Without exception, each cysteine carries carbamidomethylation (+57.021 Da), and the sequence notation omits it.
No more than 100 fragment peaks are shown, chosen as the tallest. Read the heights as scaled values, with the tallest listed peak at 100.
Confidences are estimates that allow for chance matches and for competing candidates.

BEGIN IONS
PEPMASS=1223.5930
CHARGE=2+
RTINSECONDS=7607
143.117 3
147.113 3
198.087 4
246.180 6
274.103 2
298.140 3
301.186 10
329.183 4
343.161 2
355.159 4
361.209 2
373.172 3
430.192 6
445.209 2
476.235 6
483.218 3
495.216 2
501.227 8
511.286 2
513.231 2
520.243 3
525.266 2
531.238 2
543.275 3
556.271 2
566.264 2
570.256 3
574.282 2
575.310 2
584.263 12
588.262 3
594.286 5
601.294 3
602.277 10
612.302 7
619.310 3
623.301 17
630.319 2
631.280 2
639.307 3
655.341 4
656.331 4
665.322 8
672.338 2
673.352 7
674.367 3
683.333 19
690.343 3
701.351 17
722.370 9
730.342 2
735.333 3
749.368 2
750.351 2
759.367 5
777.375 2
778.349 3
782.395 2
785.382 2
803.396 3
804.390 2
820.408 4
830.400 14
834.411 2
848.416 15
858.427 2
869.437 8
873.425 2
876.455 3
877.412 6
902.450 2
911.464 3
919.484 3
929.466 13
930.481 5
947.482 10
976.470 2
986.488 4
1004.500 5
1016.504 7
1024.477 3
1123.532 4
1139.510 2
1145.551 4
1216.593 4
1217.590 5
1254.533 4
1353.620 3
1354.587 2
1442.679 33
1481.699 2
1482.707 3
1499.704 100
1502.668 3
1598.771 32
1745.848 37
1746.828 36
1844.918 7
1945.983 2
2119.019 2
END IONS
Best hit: ASGIGDTVFVGPEAEFFVFDDVK
Confidence in the match: very high, 99%
Other contenders: -
Mods: none
Formula: C114H164N24O36
Precursor error: -1.0 ppm
Backbone bonds with an ion: 17 of 22
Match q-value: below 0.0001
Measured neutral mass: 2445.171 Da
Order not fixed by the main ion series: A1-I4, G5-D6, P12-E13
Labelled peaks:
| m/z | ion |
|---|---|
| 147.11 | y1 |
| 198.09 | b3-H2O |
| 246.18 | y2 |
| 274.10 | GDT internal |
| 298.14 | PEA internal |
| 301.19 | a4 |
| 329.18 | b4 |
| 343.16 | GIGD internal |
| 355.16 | GPEA internal |
| 361.21 | y3 |
| 373.17 | GDTV internal |
| 476.24 | y4 |
| 483.22 | b6-H2O |
| 501.23 | b6 |
| 574.28 | a7 |
| 584.26 | b7-H2O |
| 602.28 | b7 |
| 623.30 | y5 |
| 673.35 | a8 |
| 683.33 | b8-H2O |
| 701.35 | b8 |
| 722.37 | y6 |
| 750.35 | y13++ |
| 830.40 | b9-H2O |
| 848.42 | b9 |
| 869.44 | y7 |
| 873.43 | y15++ |
| 919.48 | a10 |
| 929.47 | b10-H2O |
| 947.48 | b10 |
| 986.49 | b11-H2O |
| 1004.50 | b11 |
| 1016.50 | y8 |
| 1145.55 | y9 |
| 1216.59 | y10 |
| 1217.59 | y10 isotope |
| 1442.68 | y12 |
| 1481.70 | y13-H2O |
| 1482.71 | y13-H2O isotope |
| 1499.70 | y13 |
| 1598.77 | y14 |
| 1745.85 | y15 |
| 1844.92 | y16 |
| 1945.98 | y17 |

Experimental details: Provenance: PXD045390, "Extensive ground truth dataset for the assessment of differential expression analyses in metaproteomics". enzyme=trypsin. Fragmentation by HCD; spectra measured on Orbitrap Exploris 480.